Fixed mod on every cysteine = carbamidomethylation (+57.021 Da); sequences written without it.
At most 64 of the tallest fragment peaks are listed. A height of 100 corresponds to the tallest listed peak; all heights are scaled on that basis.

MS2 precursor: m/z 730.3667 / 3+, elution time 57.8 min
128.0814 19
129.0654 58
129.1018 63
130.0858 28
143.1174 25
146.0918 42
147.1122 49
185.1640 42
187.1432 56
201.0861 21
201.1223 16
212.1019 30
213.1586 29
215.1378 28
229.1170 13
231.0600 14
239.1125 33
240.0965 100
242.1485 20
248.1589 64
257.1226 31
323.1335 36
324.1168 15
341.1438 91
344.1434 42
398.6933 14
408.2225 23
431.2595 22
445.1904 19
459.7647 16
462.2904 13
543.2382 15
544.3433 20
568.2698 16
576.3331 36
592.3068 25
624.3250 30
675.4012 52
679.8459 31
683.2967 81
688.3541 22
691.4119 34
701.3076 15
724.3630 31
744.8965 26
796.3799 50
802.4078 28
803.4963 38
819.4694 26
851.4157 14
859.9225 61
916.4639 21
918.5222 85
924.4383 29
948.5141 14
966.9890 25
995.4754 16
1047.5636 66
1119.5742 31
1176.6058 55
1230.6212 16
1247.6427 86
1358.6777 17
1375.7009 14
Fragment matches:
* 147.1122 = y1 +K
* 248.1589 = y2 +T
* 462.2904 = y4 +TL
* 576.3331 = y5 +N
* 675.4012 = y6 +V
* 803.4963 = y7 +K
* 918.5222 = y8 +D
* 459.7647 = y8^2+
* 1047.5636 = y9 +E
* 1176.6058 = y10 +E
* 1247.6427 = y11 +A
* 624.3250 = y11^2+
* 1375.7009 = y12 +Q
* 688.3541 = y12^2+
* 744.8965 = y13^2+ +L
* 802.4078 = y14^2+ +D
* 859.9225 = y15^2+ +D
* 916.4639 = y16^2+ +L
* 966.9890 = y17^2+ +T
* 257.1226 = b2 +QQ
* 701.3076 = b6
* 129.1018 = y1-18
* 130.0858 = y1-17
* 1230.6212 = y11-17
* 1358.6777 = y12-17
* 679.8459 = y12-17^2+
* 851.4157 = y15-17^2+
* 239.1125 = b2-18
* 240.0965 = b2-17
* 341.1438 = b3-17
* 568.2698 = b5-18
* 683.2967 = b6-18
* 796.3799 = b7-18
* 924.4383 = b8-18
* 995.4754 = b9-18
* 724.3630 = precursor-18^3+
* 187.1432 = internal TL-28
* 201.0861 = internal AE
* 201.1223 = internal LD-28
* 215.1378 = internal TL
* 229.1170 = internal LD
* 231.0600 = internal DD
* 242.1485 = internal LQ
* 344.1434 = internal LDD
* 445.1904 = internal TLDD
Possible peptides:
* QQTLDDLQAEEDKVNTLTK | near certain
Mods: none; Theoretical neutral mass: 2188.0859 Da; Error: -3.5 ppm; Matched intensity: 76%; Cleavages seen: 16 of 18; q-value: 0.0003; Specificity: one end was not made by the enzyme; Residues whose order the peaks leave open: T16-L17

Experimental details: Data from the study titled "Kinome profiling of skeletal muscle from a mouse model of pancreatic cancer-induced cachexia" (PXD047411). Sampled organism(s): Mus musculus. Enzyme used for proteolysis: trypsin. Tandem mass spectra were obtained on Q Exactive HF by means of HCD fragmentation.